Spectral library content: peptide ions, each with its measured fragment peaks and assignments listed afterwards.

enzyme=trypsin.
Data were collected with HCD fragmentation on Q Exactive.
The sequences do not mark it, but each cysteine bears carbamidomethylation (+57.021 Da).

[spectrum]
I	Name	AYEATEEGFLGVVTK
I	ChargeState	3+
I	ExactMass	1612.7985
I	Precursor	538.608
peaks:
120.081 : 1000 immonium F | 129.102 : 175 y1-H2O | 130.050 : 104 | 130.086 : 122 y1-NH3 | 134.060 : 218 | 136.076 : 509 immonium Y |
147.076 : 108 | 147.113 : 249 y1 | 167.055 : 157 | 177.102 : 124 | 207.113 : 432 a2 | 223.064 : 115 |
228.134 : 116 | 235.107 : 234 b2 | 240.145 : 136 | 248.161 : 416 y2 | 299.061 : 709 | 301.060 : 728 |
302.057 : 149 | 347.228 : 199 y3 | 357.212 : 108 GVVT internal | 361.026 : 142 | 364.150 : 184 b3 | 408.904 : 207 |
415.036 : 119 | 416.034 : 103 | 417.033 : 326 | 421.211 : 126 | 446.293 : 105 y4 | 466.908 : 110 |
484.914 : 300 | 503.319 : 981 y5 | 520.918 : 352 | 616.402 : 526 y6 | 647.266 : 106 b6-H2O | 673.424 : 169 |
721.425 : 200 | 820.491 : 188 y8 | 850.468 : 217 | 950.538 : 109
How sure: 0.99

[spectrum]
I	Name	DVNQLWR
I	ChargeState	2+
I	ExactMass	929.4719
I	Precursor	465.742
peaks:
70.065 : 36 | 72.081 : 202 immonium V | 74.060 : 12 | 84.045 : 14 immonium Q-NH3 | 86.097 : 86 immonium L/I | 87.056 : 59 immonium N |
88.040 : 155 a1 | 101.071 : 12 immonium Q | 120.081 : 13 | 127.087 : 63 | 132.077 : 57 | 141.103 : 11 |
142.087 : 62 | 158.093 : 14 y1-NH3 | 159.092 : 17 immonium W | 169.098 : 53 | 170.082 : 17 | 175.120 : 169 y1 |
187.108 : 1000 a2 | 209.056 : 13 | 215.103 : 138 b2 | 226.083 : 33 | 243.110 : 89 NQ internal | 277.119 : 11 |
312.153 : 14 | 329.146 : 28 b3 | 333.158 : 13 | 341.178 : 58 | 341.673 : 40 | 344.173 : 29 y2-NH3 |
346.173 : 21 | 356.193 : 19 NQL internal | 361.199 : 199 y2 | 457.208 : 11 b4 | 474.284 : 141 y3 | 585.319 : 26 y4-NH3 |
602.343 : 80 y4 | 699.359 : 50 y5-NH3 | 716.385 : 209 y5 | 825.440 : 13
How sure: 0.99

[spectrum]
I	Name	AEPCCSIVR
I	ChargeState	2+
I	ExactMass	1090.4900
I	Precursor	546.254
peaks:
86.096 : 134 immonium L/I | 86.181 : 92 | 92.325 : 178 | 102.055 : 169 immonium E | 136.076 : 202 | 155.082 : 186 |
173.092 : 537 a2 | 175.119 : 160 y1 | 201.086 : 365 b2 | 201.123 : 99 SI internal | 213.160 : 218 IV internal | 230.096 : 169 PC-CO internal |
258.091 : 169 PC internal | 342.202 : 176 | 397.686 : 182 y6(2+) | 446.212 : 1000 y7(2+) | 474.300 : 157 y4 | 527.866 : 127 |
634.333 : 432 y5 | 774.415 : 135 | 794.364 : 406 y6 | 891.420 : 469 y7
How sure: 0.99

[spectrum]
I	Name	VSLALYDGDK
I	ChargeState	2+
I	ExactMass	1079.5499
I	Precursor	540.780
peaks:
86.097 : 1000 immonium L/I | 116.071 : 54 | 120.081 : 147 | 128.107 : 50 | 129.103 : 82 y1-H2O | 136.076 : 140 immonium Y |
147.113 : 66 y1 | 157.134 : 75 LA-CO internal | 159.113 : 155 a2 | 172.108 : 46 | 173.129 : 195 SL-CO internal | 175.120 : 72 |
183.114 : 93 SL-H2O internal | 185.129 : 82 LA internal | 187.108 : 146 b2 | 193.098 : 192 | 201.124 : 127 SL internal | 213.124 : 223 |
221.093 : 328 | 233.166 : 55 | 272.161 : 61 SLA internal | 282.182 : 129 b3-H2O | 283.141 : 67 | 288.203 : 60 |
300.660 : 128 | 319.162 : 151 y3 | 334.177 : 197 | 374.220 : 73 | 434.190 : 83 y4 | 504.278 : 92 |
597.253 : 138 y5 | 600.312 : 499 | 603.348 : 74 | 710.339 : 151 y6 | 747.380 : 130 | 750.415 : 81 |
781.376 : 184 y7 | 879.460 : 64 | 894.458 : 61 y8 | 981.495 : 68 y9
How sure: 0.99